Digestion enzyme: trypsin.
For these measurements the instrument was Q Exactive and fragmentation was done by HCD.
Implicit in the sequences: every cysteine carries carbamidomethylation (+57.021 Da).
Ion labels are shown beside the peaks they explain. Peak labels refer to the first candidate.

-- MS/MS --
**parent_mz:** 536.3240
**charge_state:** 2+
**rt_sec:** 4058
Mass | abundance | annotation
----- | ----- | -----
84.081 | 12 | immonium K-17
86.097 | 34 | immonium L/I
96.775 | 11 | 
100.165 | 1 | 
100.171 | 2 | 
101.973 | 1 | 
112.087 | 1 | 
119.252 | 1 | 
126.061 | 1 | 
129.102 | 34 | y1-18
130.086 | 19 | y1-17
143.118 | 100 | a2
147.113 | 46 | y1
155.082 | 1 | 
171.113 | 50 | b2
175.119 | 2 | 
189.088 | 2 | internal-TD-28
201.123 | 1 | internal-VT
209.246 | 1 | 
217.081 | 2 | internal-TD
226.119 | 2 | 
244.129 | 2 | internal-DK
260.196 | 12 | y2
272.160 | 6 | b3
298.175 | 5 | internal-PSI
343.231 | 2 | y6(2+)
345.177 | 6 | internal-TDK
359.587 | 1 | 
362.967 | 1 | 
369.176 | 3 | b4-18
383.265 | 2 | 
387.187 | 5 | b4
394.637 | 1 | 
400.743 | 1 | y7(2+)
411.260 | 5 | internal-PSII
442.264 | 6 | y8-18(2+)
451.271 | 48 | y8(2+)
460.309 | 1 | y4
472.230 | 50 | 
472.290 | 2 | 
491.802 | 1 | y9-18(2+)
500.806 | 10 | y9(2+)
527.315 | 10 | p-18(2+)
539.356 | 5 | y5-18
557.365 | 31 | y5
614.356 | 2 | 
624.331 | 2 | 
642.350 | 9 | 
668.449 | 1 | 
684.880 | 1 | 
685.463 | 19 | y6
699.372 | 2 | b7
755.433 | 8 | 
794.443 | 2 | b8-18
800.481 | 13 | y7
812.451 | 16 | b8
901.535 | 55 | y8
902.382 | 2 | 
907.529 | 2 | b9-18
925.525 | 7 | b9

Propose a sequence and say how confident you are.
* AVTDKPSIIK 98%

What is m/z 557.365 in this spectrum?
The signal at m/z 557.365 is annotated y5: the last 5 residues (PSIIK), charge 1+.